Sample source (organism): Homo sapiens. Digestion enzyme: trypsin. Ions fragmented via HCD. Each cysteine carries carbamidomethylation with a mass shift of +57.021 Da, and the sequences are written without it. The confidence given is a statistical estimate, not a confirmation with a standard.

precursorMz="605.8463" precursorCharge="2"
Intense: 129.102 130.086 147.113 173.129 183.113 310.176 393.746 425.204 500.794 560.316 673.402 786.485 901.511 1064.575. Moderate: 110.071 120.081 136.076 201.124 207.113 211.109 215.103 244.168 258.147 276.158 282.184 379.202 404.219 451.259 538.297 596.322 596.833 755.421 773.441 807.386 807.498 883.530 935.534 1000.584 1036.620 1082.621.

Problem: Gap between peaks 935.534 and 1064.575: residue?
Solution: Here the gap is 129.041, a match for glutamate (E) with its residue mass of 129.043.

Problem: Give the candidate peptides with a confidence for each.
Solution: [Gln->pyro-Glu]-QVVDLIRAGEK - firm, 99%

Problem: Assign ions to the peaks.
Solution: 129.102 is y(1)-H2O | 130.086 is y(1)-NH3 | 147.113 is y(1) | 183.113 is a(2) | 211.109 is b(2) | 215.103 is internal VD | 258.147 is y(2)-H2O | 276.158 is y(2) | 282.184 is a(3) | 310.176 is b(3) | 393.746 is y(7)^2 | 404.219 is y(4) | 425.204 is b(4) | 451.259 is y(8)^2 | 500.794 is y(9)^2 | 560.316 is y(5) | 596.833 is parent-H2O^2 | 673.402 is y(6) | 786.485 is y(7) | 901.511 is y(8) | 935.534 is b(9) | 1000.584 is y(9) | 1064.575 is b(10) | 1082.621 is y(10)-NH3